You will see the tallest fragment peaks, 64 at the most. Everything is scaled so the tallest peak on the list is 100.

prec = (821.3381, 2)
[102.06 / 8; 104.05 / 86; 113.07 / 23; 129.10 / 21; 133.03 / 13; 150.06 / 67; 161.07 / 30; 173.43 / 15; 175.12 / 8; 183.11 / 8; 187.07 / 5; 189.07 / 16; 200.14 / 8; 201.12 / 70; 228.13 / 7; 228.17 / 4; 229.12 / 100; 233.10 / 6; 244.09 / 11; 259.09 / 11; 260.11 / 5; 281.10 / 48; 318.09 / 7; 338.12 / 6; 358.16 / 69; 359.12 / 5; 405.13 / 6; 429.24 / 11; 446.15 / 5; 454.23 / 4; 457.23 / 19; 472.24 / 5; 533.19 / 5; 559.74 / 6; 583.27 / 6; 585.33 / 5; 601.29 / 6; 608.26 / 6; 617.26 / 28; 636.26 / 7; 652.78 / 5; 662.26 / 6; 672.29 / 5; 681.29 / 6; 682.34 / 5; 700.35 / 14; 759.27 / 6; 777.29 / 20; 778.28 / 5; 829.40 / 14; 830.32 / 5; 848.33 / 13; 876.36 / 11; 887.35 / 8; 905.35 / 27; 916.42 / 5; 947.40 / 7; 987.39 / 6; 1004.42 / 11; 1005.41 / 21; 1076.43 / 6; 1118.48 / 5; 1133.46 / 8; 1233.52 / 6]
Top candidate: VEEVKDESSDDAGMM
Probability correct: 99%
Mods: none
Molecular formula: C64H104N16O30S2
Intensity explained: 70%
Bond coverage: 12 of 14
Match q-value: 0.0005
Taxon: Arabidopsis thaliana
Measured neutral mass: 1640.662 Da
Peptide ends: one end was not made by the enzyme
Order taken from the database: V1-E2, S9-D10
Matched peaks:
mz,ion
150.06,y1 +M
281.10,y2 +M
338.12,y3 +G
229.12,b2 +VE
358.16,b3 +E
457.23,b4 +V
585.33,b5 +K
700.35,b6 +D
829.40,b7 +E
916.42,b8 +S
1118.48,b10 +SD
559.74,b10 2+
1233.52,b11 +D
617.26,b11 2+
652.78,b12 2+ +A
681.29,b13 2+ +G
682.34,b6-H2O
608.26,b11-H2O 2+
672.29,b13-H2O 2+
201.12,a2
429.24,a4
161.07,GM-CO internal
187.07,DA internal
189.07,GM internal
228.17,VK internal
244.09,DAG internal
259.09,EE internal
260.11,AGM internal
318.09,SDD internal
359.12,DDAG internal
405.13,SSDD internal
472.24,EVKD internal
102.06,immonium E
104.05,immonium M

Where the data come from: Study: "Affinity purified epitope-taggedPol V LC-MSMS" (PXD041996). Sample source (organism): Arabidopsis thaliana. Sample details: strain: T87 cell line; material: cultured cells; genotype: stably expressing 3xFLAG-10xHis-NRPE1 and GFP; extract: anti-FLAG affinity purified Pol V complex; medium: JPL3 medium. The peptides result from digestion with trypsin. Fragmentation by HCD; spectra measured on Q Exactive.